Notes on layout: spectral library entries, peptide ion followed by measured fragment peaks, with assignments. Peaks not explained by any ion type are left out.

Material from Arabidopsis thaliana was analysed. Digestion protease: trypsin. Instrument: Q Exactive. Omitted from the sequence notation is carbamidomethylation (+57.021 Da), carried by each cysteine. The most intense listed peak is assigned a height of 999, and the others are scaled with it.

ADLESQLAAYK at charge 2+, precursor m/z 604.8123
84.045   73 E-H2O immonium; 84.081   193 K-NH3 immonium; 86.097   999 L/I immonium; 101.071   51 Q immonium; 102.055   61 E immonium; 129.102   202 y(1)-H2O; 130.086   74 y(1)-NH3; 136.076   324 Y immonium
147.113   156 y(1); 157.133   89 int LA-CO; 159.076   42 a(2); 185.129   38 int LA; 187.071   60 b(2); 201.124   88 int DL-CO; 215.139   42 int LE-CO; 216.099   23 int SQ
229.117   21 int DL; 243.134   42 int LE; 300.155   20 b(3); 310.176   79 y(2); 381.212   70 y(3); 452.249   69 y(4); 565.339   22 y(5); 780.426   101 y(7)
909.468   53 y(8)
Estimated probability: 0.99

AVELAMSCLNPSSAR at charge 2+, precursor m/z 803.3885
143.118   698 a(2); 171.113   895 b(2); 175.120   621 y(1); 215.139   493 int EL-CO; 225.124   80 int EL-H2O; 243.134   165 int EL; 300.156   761 b(3); 314.171   78 int ELA
413.243   213 b(4); 484.281   36 b(5); 500.248   191 y(5)-NH3; 517.274   738 y(5); 631.316   387 y(6); 744.399   234 y(7); 904.431   435 y(8); 991.462   999 y(9)
1122.505   961 y(10); 1193.547   789 y(11); 1306.626   195 y(12)
Estimated probability: 0.99